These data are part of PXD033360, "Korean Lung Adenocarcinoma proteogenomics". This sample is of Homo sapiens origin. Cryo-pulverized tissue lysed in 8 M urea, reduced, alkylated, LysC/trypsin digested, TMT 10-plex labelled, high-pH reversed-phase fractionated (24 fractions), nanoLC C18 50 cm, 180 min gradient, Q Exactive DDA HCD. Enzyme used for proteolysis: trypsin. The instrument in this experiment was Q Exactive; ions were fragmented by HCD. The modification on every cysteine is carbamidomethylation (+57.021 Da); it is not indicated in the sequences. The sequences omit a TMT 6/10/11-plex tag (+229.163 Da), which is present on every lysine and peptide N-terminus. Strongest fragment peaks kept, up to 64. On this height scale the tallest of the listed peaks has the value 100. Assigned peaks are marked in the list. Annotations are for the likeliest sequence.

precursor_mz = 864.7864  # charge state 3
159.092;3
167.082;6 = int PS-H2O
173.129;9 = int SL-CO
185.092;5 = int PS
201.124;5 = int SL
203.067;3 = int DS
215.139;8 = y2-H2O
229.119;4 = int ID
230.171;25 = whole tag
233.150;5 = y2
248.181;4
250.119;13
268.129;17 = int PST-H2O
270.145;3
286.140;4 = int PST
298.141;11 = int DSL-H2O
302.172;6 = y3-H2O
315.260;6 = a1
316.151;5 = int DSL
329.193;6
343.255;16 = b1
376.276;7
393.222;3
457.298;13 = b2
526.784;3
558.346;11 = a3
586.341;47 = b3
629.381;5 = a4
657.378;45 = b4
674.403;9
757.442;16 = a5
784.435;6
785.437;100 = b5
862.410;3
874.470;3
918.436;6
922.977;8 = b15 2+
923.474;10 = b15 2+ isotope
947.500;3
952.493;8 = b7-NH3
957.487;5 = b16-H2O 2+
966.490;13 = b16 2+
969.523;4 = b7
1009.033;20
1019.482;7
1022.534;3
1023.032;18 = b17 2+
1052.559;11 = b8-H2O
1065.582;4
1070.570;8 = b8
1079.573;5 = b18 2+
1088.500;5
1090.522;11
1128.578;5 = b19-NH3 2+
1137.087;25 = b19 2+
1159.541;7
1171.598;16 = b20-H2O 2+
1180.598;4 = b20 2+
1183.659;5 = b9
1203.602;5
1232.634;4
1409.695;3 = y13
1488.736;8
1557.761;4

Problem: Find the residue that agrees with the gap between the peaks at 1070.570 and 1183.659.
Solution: The two peaks differ by 113.089; this matches leucine or isoleucine (L/I), residue mass 113.084.

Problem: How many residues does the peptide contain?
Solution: Residue count: 22.

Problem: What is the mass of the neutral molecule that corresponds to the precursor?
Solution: 2591.337 Da, calculated as (m/z − 1.00728) × 3.

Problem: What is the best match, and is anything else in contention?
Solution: LNEAQPSTIATSMRDSLIDSLT, 99%

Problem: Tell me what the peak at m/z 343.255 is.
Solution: The peak at m/z 343.255 is assigned to b1, which represents the first residue (L), charge 1+.